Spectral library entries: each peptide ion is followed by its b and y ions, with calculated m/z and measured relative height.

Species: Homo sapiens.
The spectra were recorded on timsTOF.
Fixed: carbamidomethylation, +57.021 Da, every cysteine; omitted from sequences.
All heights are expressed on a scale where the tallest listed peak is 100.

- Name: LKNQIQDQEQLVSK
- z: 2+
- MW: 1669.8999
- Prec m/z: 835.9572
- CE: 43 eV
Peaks
234.14[42] "y2"
333.21[56] "y3"
446.30[86] "y4"
484.29[100] "b4"
597.37[90] "b5"
703.40[58] "y6"
725.43[94] "b6"
831.46[52] "y7"
840.46[78] "b7"
946.48[60] "y8"
968.52[85] "b8"
1074.54[85] "y9"
1225.62[65] "b10"
END

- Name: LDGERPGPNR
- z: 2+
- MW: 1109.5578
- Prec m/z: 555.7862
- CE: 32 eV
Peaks
386.21[85] "y3"
415.18[37] "b4"
443.24[59] "y4"
540.29[100] "y5"
571.28[36] "b5"
725.36[18] "b7"
822.41[30] "b8"
882.45[7] "y8"
936.45[33] "b9"
END

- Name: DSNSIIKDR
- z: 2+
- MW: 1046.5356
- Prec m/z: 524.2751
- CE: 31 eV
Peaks
203.07[44] "b2"
418.24[51] "y3"
531.32[100] "y4"
644.41[32] "y5"
731.44[44] "y6"
845.48[60] "y7"
873.43[40] "b8"
932.52[31] "y8"
END